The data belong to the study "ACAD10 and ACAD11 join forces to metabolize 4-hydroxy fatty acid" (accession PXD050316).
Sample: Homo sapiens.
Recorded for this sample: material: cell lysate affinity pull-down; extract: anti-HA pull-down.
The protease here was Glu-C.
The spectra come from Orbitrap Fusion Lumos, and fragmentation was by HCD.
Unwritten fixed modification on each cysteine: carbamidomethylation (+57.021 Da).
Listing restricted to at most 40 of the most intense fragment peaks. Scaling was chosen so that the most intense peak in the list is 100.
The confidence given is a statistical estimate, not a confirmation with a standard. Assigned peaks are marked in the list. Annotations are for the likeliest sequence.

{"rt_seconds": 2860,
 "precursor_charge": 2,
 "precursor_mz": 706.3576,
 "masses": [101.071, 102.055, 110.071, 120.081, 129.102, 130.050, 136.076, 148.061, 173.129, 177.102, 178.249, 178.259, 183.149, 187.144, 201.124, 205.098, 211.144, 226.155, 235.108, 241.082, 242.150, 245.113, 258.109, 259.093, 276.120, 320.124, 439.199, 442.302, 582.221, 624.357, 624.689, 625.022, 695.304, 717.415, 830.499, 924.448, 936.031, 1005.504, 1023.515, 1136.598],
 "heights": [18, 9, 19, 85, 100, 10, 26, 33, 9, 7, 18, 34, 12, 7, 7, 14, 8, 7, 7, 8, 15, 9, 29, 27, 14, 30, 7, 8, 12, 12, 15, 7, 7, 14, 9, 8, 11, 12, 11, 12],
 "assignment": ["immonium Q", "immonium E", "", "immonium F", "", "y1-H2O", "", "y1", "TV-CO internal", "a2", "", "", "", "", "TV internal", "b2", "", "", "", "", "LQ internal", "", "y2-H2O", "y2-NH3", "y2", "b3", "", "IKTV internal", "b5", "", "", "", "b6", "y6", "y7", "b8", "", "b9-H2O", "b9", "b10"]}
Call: FGDFDIKTVLQE
Confidence: very high, 99%
Modifications: none
Elemental formula: C65H98N14O21
Monoisotopic mass: 1410.7031 Da
Mass error: -1.7 ppm
Share of listed intensity explained: 57%
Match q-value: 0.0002
Source protein: PHD finger protein 6 (PHF6, Q8IWS0)
Position in protein: 260-271
Organism: Homo sapiens
Stretches of unproven order: F1-G2, F4-D5, K7-T8